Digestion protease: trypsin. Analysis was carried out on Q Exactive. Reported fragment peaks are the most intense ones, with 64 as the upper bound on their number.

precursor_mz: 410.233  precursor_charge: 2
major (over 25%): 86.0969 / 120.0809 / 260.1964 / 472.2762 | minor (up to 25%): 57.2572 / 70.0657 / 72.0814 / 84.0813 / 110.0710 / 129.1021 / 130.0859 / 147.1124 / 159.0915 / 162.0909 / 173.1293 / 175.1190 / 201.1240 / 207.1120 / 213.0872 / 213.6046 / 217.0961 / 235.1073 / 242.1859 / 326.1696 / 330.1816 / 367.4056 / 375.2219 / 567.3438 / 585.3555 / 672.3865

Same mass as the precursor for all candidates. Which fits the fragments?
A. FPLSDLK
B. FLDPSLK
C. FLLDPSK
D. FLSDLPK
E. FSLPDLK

Result: E, FSLPDLK.

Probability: 0.99
Peak assignments: y1 at 147.1124, y2 at 260.1964, y3 at 375.2219, y4 at 472.2762, y5 at 585.3555, y6 at 672.3865, b2 at 235.1073, y1-H2O at 129.1021, y1-NH3 at 130.0859, y2-H2O at 242.1859, y5-H2O at 567.3438, b2-H2O at 217.0961, b3-H2O at 330.1816, a2 at 207.1120, int SL-CO at 173.1293, int SL at 201.1240, int PD at 213.0872, int LPD at 326.1696, imm(P) at 70.0657, imm(K-NH3) at 84.0813, imm(L/I) at 86.0969, imm(F) at 120.0809